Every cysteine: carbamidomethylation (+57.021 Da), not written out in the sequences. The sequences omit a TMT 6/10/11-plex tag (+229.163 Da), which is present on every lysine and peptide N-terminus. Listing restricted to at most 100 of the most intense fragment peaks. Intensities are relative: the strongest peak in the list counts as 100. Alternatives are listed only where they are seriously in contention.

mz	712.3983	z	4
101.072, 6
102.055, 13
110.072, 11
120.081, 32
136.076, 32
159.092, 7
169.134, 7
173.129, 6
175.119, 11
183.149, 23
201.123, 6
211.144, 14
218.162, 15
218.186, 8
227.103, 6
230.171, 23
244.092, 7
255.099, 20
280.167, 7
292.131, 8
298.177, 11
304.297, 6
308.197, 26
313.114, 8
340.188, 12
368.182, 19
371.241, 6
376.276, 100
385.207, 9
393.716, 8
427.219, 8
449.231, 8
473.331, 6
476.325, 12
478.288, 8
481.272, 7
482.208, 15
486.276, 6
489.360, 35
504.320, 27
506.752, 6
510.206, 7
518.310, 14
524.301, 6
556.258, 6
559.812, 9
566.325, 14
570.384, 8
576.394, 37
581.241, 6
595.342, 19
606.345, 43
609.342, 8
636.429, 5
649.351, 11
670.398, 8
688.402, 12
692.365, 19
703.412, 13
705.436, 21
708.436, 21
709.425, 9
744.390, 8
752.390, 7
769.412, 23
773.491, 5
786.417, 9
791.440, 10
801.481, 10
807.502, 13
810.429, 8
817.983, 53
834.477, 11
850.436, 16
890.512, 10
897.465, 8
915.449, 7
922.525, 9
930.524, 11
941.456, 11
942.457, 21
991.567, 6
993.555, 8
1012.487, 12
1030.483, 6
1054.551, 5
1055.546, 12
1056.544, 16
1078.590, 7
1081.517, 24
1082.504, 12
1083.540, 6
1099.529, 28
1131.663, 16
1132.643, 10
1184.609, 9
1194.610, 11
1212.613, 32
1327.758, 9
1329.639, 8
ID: TFQYQDSLPPLPVPSLEESLK
Confidence: 0.99
Theoretical neutral mass: 2845.5519 Da
Intensity explained: 56%
Cleavages seen: 14 of 20
Observed mass: 2845.564 Da
Stretches of unproven order: T1-F2, P9-L11, P12-V13, P14-L16
Peak annotations:
ion	m/z
y1	376.28
y2	489.36
y3	576.39
y4	705.44
y5	834.48
y8	1131.66
y8++	566.33
y10	1327.76
y13++	817.98
b2	478.29
b3	606.35
b4	769.41
b5	897.47
b6	1012.49
b7	1099.53
b8	1212.61
y4-NH3	688.40
y6-NH3	930.52
b4-NH3	752.39
b7-H2O	1081.52
b7-NH3	1082.50
b8-H2O	1194.61
a8	1184.61
internal SL-CO	173.13
internal LP-CO	183.15
internal SL	201.12
internal LP	211.14
internal QD	244.09
internal SLP-H2O	280.17
internal QY	292.13
internal SLP	298.18
internal LPP	308.20
internal PSLE	427.22
internal PPLPV	504.32
imm. Q	101.07
imm. E	102.06
imm. F	120.08
imm. Y	136.08
cleaved tag	230.17

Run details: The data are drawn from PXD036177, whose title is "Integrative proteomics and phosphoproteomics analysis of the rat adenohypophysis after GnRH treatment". Taxonomy: Rattus norvegicus. Experimental condition: material: adenohypophysis; multiplexed conditions: negative control and GnRH (gonadorelin) treated. Proteins were digested with trypsin. Spectra were recorded on Q Exactive HF using HCD fragmentation.